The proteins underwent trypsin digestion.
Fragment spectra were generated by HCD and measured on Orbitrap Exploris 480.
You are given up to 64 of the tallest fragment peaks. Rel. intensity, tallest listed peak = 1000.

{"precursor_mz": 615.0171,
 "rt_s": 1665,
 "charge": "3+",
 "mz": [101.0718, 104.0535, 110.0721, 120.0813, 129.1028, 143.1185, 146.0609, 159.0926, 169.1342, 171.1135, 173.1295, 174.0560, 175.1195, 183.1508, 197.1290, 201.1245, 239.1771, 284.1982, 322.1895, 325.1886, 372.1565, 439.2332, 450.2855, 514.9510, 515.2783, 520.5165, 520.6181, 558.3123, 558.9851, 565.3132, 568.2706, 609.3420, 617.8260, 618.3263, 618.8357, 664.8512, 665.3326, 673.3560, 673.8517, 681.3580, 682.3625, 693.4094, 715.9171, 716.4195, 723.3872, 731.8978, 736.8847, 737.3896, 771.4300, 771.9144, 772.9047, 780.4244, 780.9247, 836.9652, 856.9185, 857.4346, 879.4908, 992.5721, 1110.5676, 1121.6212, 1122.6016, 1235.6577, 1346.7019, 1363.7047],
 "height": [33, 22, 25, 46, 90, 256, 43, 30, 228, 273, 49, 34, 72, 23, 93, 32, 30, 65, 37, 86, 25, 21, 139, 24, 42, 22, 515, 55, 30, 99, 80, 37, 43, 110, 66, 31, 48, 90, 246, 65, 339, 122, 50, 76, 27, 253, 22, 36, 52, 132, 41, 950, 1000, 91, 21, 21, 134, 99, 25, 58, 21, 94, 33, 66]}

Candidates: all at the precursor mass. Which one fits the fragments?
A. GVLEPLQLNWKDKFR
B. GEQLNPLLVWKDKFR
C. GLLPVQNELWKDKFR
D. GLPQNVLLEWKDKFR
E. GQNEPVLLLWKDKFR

GLLPVQNELWKDKFR, option C. Matching b and y ions: 7 for A, 6 for B, 17 for C, 10 for D and 7 for E.

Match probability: 99%
Fragment annotation: {"y1": 175.1195, "y2": 322.1895, "y3": 450.2855, "y4": 565.3132, "y5": 693.4094, "y6": 879.4908, "y7": 992.5721, "y8": 1121.6212, "y9": 1235.6577, "y9^2": 618.3263, "y10": 1363.7047, "y10^2": 682.3625, "y11^2": 731.8978, "y12^2": 780.4244, "y12^3": 520.6181, "y13^2": 836.9652, "y13^3": 558.3123, "b2": 171.1135, "b3": 284.1982, "y10-17": 1346.7019, "y10-18^2": 673.3560, "y10-17^2": 673.8517, "y11-17^2": 723.3872, "y12-17^2": 771.9144, "a2": 143.1185, "parent-17^3": 609.3420, "internal PV-28": 169.1342, "internal PV": 197.1290, "internal PVQ": 325.1886, "internal PVQN": 439.2332, "internal PVQNEL": 681.3580, "Imm-Q": 101.0718, "Imm-F": 120.0813, "Imm-W": 159.0926, "y12^2 isotope": 780.9247}